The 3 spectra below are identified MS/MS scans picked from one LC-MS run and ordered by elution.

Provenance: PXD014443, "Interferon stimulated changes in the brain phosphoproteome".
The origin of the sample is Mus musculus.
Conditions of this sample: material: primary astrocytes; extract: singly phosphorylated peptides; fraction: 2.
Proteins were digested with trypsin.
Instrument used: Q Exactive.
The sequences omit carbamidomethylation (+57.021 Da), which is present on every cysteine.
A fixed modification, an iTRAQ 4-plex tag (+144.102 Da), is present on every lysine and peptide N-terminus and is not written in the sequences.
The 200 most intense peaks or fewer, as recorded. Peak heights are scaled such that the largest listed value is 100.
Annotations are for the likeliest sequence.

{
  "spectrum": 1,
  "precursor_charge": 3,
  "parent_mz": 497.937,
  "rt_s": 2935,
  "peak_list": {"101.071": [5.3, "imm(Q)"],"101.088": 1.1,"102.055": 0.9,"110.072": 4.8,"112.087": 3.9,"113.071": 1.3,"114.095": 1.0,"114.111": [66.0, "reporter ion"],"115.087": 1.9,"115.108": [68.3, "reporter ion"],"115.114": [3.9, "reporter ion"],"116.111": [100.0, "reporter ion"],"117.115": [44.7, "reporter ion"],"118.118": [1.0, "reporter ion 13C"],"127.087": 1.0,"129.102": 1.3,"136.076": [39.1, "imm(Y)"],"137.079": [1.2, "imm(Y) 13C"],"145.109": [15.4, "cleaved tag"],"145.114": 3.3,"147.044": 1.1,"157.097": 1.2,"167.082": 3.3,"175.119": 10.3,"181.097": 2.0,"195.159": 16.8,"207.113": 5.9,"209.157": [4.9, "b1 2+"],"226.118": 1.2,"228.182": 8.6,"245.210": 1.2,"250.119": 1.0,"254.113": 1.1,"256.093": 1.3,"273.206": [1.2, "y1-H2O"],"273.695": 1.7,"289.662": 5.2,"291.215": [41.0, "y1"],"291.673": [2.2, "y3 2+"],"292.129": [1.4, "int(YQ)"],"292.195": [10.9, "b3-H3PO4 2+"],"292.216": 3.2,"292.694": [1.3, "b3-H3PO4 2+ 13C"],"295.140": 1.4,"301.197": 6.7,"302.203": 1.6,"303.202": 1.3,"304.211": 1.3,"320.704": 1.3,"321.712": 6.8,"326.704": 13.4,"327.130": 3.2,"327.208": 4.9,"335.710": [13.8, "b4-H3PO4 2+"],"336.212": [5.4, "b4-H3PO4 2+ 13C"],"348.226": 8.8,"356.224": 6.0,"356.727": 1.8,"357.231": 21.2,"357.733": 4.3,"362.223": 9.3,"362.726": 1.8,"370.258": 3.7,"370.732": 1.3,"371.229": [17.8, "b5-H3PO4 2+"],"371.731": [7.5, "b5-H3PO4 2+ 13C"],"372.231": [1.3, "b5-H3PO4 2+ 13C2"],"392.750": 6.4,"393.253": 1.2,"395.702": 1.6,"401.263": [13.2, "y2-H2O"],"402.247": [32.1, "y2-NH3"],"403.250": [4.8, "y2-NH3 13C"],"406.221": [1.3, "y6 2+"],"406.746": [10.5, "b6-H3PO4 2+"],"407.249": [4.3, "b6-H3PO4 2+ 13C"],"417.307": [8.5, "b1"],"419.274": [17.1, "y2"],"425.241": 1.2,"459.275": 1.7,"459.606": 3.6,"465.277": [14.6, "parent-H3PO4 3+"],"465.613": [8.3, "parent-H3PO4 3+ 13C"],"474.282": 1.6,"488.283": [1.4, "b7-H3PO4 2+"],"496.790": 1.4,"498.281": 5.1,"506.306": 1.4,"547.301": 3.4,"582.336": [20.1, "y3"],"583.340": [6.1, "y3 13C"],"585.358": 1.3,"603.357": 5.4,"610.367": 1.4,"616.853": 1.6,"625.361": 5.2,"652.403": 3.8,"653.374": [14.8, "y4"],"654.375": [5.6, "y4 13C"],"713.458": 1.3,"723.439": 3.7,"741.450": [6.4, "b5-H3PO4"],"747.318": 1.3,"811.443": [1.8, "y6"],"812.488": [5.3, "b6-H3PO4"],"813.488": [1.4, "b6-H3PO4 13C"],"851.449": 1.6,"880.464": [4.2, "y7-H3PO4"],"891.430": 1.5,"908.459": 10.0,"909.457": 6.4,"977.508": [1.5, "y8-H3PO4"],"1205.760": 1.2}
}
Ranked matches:
1. KPS[+79.9663]SAAYQK | probable, 95%
Protein match: Syndecan-2 (Sdc2, P43407); Taxon: Mus musculus; Order not shown by the fragments: P2-S3, S4-A5

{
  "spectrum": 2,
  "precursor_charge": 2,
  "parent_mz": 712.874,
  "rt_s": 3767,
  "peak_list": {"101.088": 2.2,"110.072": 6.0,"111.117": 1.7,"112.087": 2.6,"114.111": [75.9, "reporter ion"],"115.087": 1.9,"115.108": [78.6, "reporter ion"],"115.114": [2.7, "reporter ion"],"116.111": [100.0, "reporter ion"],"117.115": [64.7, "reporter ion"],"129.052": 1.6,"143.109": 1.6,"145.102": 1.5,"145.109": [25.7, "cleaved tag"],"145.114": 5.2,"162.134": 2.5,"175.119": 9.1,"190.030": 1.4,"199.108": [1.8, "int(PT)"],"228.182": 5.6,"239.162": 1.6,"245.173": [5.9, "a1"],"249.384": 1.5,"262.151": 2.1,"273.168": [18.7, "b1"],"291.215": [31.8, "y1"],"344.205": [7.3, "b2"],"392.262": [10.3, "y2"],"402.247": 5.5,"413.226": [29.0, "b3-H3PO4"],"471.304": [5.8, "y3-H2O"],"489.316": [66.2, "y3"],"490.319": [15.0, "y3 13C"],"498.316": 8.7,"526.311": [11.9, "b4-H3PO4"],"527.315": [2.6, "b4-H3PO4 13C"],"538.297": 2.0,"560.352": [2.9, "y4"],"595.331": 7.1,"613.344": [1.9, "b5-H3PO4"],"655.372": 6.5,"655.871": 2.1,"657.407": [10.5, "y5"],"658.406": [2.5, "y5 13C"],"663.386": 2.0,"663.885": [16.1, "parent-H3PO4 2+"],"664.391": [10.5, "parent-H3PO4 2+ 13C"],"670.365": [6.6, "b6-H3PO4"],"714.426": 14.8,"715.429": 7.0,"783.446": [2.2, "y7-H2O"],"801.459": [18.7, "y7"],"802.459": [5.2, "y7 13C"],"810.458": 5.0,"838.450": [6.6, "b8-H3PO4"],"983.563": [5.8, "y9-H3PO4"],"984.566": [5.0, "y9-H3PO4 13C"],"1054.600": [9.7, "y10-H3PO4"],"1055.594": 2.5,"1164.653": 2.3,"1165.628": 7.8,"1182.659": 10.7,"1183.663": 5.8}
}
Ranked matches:
1. QAS[+79.9663]ISGPAPTK | secure, 99%
Protein match: Synapsin-1 (Syn1, O88935); Taxon: Mus musculus; Order not shown by the fragments: S3-I4, S5-G6

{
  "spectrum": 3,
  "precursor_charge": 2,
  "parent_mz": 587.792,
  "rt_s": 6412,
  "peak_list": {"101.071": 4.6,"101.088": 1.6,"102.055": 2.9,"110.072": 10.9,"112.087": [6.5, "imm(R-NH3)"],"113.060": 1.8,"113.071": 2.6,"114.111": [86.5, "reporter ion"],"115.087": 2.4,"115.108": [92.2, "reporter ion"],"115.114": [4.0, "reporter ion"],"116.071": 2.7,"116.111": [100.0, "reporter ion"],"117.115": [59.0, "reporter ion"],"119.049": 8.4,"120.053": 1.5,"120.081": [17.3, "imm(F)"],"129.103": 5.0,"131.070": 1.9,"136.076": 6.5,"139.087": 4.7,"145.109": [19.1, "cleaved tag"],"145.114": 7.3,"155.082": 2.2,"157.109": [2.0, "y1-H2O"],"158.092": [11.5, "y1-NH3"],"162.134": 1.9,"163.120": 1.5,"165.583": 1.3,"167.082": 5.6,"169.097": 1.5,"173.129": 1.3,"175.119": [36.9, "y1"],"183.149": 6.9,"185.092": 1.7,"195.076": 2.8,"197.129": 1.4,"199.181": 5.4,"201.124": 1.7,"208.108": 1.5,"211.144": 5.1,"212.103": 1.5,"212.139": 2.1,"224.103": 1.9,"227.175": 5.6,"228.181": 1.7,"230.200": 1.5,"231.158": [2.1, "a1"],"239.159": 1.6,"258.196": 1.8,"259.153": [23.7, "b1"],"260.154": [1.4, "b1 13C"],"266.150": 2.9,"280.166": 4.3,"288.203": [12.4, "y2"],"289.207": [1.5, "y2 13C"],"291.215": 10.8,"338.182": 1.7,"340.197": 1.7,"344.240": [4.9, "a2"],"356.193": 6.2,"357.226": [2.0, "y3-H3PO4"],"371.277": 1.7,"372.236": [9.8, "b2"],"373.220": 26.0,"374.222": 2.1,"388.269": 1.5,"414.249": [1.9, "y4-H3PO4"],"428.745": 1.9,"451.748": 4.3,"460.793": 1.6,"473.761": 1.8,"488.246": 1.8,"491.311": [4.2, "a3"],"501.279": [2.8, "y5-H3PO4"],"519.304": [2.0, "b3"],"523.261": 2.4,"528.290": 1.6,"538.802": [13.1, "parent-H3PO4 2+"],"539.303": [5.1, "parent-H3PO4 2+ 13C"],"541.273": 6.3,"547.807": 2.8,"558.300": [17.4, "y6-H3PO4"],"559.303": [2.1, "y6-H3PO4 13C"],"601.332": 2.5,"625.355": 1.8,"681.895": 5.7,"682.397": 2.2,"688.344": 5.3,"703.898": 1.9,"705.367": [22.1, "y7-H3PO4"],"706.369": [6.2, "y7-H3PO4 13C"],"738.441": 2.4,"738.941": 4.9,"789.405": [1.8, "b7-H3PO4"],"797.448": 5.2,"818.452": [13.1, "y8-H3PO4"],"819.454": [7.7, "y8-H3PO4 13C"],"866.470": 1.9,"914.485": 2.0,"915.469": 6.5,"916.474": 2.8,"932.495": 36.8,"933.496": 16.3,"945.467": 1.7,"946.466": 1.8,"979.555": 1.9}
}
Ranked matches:
1. NLFGSGS[+79.9663]LR | probable, 95%
Protein match: Kinesin-like protein KIF1A (Kif1a, P33173); Taxon: Mus musculus; Order not shown by the fragments: G4-S7